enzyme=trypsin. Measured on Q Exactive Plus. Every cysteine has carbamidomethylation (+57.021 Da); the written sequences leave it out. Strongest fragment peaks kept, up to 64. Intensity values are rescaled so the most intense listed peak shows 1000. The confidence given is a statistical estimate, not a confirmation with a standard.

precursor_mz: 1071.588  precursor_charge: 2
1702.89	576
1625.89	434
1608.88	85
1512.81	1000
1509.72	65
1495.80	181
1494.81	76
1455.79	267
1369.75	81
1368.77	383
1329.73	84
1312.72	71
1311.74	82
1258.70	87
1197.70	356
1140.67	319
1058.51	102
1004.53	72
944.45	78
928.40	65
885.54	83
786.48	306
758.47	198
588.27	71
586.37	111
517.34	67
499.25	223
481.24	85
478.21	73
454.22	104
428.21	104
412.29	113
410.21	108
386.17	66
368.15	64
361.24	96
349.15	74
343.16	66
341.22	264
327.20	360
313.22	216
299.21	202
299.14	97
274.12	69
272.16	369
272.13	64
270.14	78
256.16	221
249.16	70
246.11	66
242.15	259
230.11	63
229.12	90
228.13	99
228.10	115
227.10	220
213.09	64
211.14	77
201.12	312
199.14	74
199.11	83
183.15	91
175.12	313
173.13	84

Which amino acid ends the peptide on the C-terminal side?
R (arginine).

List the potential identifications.
SSAASLLGSGNGPSAVSLANLLR [0.90]

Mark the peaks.
y16 at 1512.81 | y17 at 1625.89 | y14 at 1368.77 | int ASL at 272.16 | y12 at 1197.70 | y11 at 1140.67 | y1 at 175.12 | int SL at 201.12 | y7 at 786.48 | y15 at 1455.79 | int NLL at 341.22 | b6-H2O at 499.25 | y16-NH3 at 1495.80 | b3-H2O at 228.10 | y5 at 586.37 | int NL at 228.13 | b4-H2O at 299.14 | y17-NH3 at 1608.88 | int SL-CO at 173.13 | y8 at 885.54 | y13 at 1311.74 | y16-H2O at 1494.81 | b3 at 246.11 | b5-H2O at 386.17 | int SAA at 230.11

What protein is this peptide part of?
Uncharacterized protein (PHATRDRAFT_bd1686, B7S450), residues 472 to 494.

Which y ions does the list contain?
y1, y5, y7, y8, y11, y12, y13, y14, y15, y16 and y17.

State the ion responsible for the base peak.
That peak, m/z 1512.81, is y16: the last 16 residues (GSGNGPSAVSLANLLR), charge 1+.

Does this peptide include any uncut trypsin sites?
None were missed.